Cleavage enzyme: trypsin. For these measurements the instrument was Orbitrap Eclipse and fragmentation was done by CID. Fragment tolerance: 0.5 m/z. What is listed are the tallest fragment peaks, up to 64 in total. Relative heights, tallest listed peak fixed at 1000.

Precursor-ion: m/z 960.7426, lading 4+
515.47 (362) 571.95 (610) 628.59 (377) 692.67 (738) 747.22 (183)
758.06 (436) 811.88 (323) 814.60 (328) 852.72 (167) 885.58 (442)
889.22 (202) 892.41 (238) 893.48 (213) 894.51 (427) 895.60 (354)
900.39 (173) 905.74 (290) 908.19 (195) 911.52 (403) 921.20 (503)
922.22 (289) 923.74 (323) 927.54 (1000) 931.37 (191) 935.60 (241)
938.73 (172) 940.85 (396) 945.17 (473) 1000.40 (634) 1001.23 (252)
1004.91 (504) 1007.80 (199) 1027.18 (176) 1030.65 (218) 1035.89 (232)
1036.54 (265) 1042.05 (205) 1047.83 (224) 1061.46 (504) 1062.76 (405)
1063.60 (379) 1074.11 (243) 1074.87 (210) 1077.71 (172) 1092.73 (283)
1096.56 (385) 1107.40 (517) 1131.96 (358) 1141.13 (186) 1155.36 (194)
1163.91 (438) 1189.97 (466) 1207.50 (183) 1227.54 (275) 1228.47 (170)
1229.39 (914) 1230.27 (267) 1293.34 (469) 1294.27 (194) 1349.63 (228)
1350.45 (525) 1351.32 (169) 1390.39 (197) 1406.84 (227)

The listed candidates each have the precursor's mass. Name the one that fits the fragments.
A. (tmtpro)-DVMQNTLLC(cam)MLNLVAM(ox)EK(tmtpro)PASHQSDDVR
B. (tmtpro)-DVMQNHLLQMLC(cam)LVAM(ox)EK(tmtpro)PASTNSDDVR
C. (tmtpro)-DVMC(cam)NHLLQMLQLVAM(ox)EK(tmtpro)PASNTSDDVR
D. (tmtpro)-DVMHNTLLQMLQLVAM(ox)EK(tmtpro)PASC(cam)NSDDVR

B, (tmtpro)-DVMQNHLLQMLC(cam)LVAM(ox)EK(tmtpro)PASTNSDDVR. Matching the b and y ions to the spectrum gives 5 for A, 27 for B, 17 for C and 7 for D.

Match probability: 99%
Fragment annotation:
515.47: b6^2
571.95: b7^2
628.59: b8^2
692.67: b9^2
758.06: b10^2
814.60: b11^2
892.41: b5
894.51: b12^2
900.39: y21^3
921.20: y14^2
927.54: b18^3
1000.40: b14^2
1027.18: y16^2 or b15-H2O^2
1036.54: b15^2
1061.46: y10
1107.40: y17^2
1141.13: y27^3
1163.91: y18^2
1189.97: b26^3
1229.39: y19^2
1293.34: y20^2
1349.63: y21^2
1390.39: b18^2